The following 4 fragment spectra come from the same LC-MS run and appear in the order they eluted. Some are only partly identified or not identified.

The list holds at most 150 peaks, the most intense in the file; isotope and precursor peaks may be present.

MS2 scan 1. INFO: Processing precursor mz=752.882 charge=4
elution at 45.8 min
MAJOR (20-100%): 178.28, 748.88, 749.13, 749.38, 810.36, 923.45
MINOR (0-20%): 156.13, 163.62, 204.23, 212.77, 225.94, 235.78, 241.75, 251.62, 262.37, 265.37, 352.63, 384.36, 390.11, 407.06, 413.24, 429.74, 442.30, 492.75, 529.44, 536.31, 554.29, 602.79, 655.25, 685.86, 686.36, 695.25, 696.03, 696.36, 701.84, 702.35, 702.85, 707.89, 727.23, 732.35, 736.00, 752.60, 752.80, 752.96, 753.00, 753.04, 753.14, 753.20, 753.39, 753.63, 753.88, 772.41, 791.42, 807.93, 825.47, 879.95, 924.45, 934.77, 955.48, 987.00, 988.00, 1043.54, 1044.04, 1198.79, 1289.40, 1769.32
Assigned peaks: 810.36 y7, 923.45 y8 +I, 825.47 b7, 413.24 b7++, 536.31 b9++ +FV, 987.00 b19++, 1043.54 b20++ +I, 696.03 b20+++, 696.36 b20+++ 13C, 924.45 y8 13C, 1044.04 b20++ 13C
Peptide matches:
1. LPHLQHVFVVGGEAESGTNIINYDEAAK (60%)
2. other (40%)
Measured neutral mass: 3007.499 Da

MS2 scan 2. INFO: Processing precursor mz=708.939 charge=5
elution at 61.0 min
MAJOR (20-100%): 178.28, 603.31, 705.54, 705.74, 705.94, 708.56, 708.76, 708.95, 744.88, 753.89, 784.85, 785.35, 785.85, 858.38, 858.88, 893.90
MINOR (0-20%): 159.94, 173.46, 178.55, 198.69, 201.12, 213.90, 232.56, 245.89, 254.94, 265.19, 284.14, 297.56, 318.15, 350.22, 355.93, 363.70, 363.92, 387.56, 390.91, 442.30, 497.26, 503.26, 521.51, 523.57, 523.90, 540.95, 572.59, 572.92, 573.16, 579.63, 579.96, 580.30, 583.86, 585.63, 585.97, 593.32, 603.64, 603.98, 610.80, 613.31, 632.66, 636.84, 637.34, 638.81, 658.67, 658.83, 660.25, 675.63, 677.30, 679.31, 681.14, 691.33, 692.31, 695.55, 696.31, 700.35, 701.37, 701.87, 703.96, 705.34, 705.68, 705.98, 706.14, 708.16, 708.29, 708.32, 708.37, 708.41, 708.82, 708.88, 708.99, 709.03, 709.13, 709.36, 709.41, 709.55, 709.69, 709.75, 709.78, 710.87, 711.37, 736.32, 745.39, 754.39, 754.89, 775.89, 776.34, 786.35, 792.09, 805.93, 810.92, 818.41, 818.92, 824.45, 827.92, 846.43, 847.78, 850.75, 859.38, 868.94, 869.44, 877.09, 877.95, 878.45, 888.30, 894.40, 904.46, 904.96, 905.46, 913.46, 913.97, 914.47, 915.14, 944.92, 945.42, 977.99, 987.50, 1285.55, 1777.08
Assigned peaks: 1285.55 y10, 736.32 y11++ +W, 784.85 y12++ +P, 523.57 y12+++, 858.38 y13++ +F, 572.59 y13+++, 893.90 y14++ +A, 350.22 b3 +VLH, 593.32 b12++, 636.84 b13++ +S, 753.89 b15++ +FS, 877.95 b17++ +FT, 585.63 b17+++, 913.46 b18++ +A, 701.37 b14-H2O++, 744.88 b15-H2O++, 818.41 b16-H2O++, 868.94 b17-H2O++, 904.46 b18-H2O++, 977.99 b19-H2O++, 705.34 p-H2O^5, 705.54 p-NH3^5, 660.25 internal PWSC[+71.0371]D, 523.90 y12+++ 13C, 572.92 y13+++ 13C, 585.97 b17+++ 13C, 637.34 b13++ 13C, 701.87 b14-H2O++ 13C, 705.74 p-NH3^5 13C, 705.94 p-NH3^5 13C2, 706.14 p-NH3^5 13C3, 745.39 b15-H2O++ 13C, 754.39 b15++ 13C, 754.89 b15++ 13C2, 785.35 y12++ 13C, 785.85 y12++ 13C2, 786.35 y12++ 13C3, 818.92 b16-H2O++ 13C, 858.88 y13++ 13C, 859.38 y13++ 13C2, 869.44 b17-H2O++ 13C, 894.40 y14++ 13C, 904.96 b18-H2O++ 13C, 905.46 b18-H2O++ 13C2, 913.97 b18++ 13C, 914.47 b18++ 13C2
Peptide matches:
1. VLHTAAEVHGGLSFSFTAFPWSC[+71.0371]DYYLEHGK (90%)
Protein: Probable tartrate dehydrogenase/decarboxylase (ycsA, P42958); Position in protein: 27-57; Measured neutral mass: 3539.659 Da

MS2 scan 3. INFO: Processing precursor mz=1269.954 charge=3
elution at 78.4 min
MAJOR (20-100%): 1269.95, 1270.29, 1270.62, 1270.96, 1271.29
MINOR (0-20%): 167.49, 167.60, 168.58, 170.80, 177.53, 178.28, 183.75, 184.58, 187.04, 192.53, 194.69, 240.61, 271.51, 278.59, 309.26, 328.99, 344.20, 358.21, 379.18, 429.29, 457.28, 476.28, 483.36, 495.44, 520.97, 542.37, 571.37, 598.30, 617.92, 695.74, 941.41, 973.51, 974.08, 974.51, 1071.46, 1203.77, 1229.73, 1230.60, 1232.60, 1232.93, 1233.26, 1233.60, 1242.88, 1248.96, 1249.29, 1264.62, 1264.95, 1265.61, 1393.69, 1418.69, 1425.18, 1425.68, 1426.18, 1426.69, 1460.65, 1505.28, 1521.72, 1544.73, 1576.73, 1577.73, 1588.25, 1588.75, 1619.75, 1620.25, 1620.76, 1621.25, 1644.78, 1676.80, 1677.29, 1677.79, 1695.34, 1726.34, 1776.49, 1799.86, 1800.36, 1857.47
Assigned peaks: 598.30 y4, 973.51 y7 +YVL, 1232.60 y21++, 1425.18 y25++, 1619.75 y28++ +SC[+71.0371]Q, 358.21 b3 +IPF, 457.28 b4 +V, 429.29 a4, 1269.95 p+++, 974.51 y7 13C, 1270.29 p+++ 13C, 1270.62 p+++ 13C2, 1270.96 p+++ 13C3, 1425.68 y25++ 13C, 1426.18 y25++ 13C2, 1426.69 y25++ 13C3, 1620.25 y28++ 13C, 1620.76 y28++ 13C2, 1621.25 y28++ 13C3
Peptide matches:
1. IPFVISC[+71.0371]QGQEAAQVGAAFALDREM[+15.9949]DYVLPYYR (60%)
2. other (40%)
Measured neutral mass: 3806.840 Da

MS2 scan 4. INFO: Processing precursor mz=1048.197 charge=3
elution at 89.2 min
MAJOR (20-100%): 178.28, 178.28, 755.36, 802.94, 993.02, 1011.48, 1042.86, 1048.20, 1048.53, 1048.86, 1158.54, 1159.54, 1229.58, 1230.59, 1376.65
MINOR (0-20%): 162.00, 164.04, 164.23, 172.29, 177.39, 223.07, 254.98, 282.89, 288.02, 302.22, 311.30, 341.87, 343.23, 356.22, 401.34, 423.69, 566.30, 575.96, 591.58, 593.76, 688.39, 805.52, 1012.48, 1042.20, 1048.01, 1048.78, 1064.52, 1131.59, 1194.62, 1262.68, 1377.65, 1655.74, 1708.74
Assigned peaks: 755.36 y7, 1011.48 y9 +QQ, 1158.54 y10 +F, 1229.58 y11 +A, 1376.65 y12 +F, 1262.68 b12, 688.39 b13++ +L, 993.02 b18++, 1194.62 b21++ +FQQ, 1131.59 b11-H2O, 566.30 b11-H2O++, 1042.20 p-H2O+++, 1048.20 p+++, 1012.48 y9 13C, 1048.53 p+++ 13C, 1048.86 p+++ 13C2, 1159.54 y10 13C, 1230.59 y11 13C, 1377.65 y12 13C
Peptide matches:
1. YGGKPIFVADTLLIDYFAFQQGTDSTFK (90%)
Molecular formula: C149H216N32O43; Protein: SPbeta prophage-derived uncharacterized protein YonB (yonB, O31956); Position in protein: 202-229; Measured neutral mass: 3141.569 Da; Stretches of unproven order: Y1-L12, I14-Y16, G22-K28

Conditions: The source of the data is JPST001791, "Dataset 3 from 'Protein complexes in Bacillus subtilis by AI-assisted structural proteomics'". The sample derives from Bacillus subtilis subsp. subtilis str. 168. In-cell crosslinking mass spectrometry with the cleavable crosslinker DSSO was used to map protein-protein interactions in Bacillus subtilis. For this dataset the soluble proteome of crosslinked cells was separated by protein size exclusion chromatography into pools, each digested, with crosslinked peptides enriched and fractionated by cation exchange and peptide size exclusion chromatography before LC-MS; results were used to validate AlphaFold-Multimer models. Sample conditions: strain: 168; material: cells, soluble proteome; treatment: in-cell crosslinking with DSSO; extract: crosslinked peptides enriched by cation exchange and size exclusion chromatography. Digestion was done with trypsin. What were the spectra measured on? Orbitrap Fusion Lumos.